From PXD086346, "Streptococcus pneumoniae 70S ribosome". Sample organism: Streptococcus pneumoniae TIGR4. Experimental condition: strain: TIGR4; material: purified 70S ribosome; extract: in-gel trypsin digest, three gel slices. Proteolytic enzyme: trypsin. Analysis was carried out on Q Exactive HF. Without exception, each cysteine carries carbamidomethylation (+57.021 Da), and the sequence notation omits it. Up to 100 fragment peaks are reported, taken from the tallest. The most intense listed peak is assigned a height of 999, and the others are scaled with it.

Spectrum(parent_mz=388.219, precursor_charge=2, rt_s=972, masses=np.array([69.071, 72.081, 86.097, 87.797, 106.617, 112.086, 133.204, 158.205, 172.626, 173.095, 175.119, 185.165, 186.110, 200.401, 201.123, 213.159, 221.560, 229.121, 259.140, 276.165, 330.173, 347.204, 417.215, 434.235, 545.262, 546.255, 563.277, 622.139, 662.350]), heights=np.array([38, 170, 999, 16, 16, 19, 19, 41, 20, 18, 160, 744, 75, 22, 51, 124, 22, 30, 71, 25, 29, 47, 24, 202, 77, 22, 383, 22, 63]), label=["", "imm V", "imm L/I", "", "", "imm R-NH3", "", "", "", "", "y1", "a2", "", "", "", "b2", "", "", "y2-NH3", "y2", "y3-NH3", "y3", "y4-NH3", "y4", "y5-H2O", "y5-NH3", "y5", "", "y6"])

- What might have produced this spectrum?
  IVESATR
ID confidence: secure, 99%

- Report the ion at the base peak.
  The peak at m/z 86.097 is imm L/I: the immonium ion of leucine or isoleucine.

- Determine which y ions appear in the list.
  y1, y2, y3, y4, y5 and y6.

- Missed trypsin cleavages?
  Missed cleavages: none.